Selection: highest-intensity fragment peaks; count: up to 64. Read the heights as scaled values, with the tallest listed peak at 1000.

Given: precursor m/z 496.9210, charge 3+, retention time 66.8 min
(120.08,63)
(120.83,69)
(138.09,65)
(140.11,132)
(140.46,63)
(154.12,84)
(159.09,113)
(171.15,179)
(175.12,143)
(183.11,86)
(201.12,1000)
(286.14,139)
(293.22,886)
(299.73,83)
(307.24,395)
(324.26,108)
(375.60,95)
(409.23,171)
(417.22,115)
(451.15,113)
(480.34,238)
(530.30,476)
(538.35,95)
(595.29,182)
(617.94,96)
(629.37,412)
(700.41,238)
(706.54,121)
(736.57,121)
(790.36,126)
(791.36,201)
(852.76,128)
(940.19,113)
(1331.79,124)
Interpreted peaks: 175.12 [y1]; 201.12 [a2]; 286.14 [b3]; 417.22 [y3]; 530.30 [y4]; 629.37 [y5]; 700.41 [y6]
Candidate sequences:
#1 DLGGLDAM[+15.9949]AVINQR	strong
Modifications: oxidation on M8 | Chemical formula: C61H105N19O22S | Share of listed intensity explained: 37% | Cleavages seen: 6 of 13 | From protein: Phosphoserine aminotransferase (serC, A0A2K8UC07) | Location: 256-269

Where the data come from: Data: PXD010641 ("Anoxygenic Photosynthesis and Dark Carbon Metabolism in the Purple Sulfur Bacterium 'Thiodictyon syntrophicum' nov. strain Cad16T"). Material from Candidatus Thiodictyon syntrophicum str. Cad16 was analysed. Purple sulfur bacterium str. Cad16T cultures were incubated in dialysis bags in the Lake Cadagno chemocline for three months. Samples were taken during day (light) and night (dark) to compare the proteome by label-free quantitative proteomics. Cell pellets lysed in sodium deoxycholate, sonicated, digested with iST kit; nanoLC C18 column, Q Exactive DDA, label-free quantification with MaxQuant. The peptides come from proteins digested with trypsin. Mass spectrometer: Q Exactive. Fragmentation method: HCD.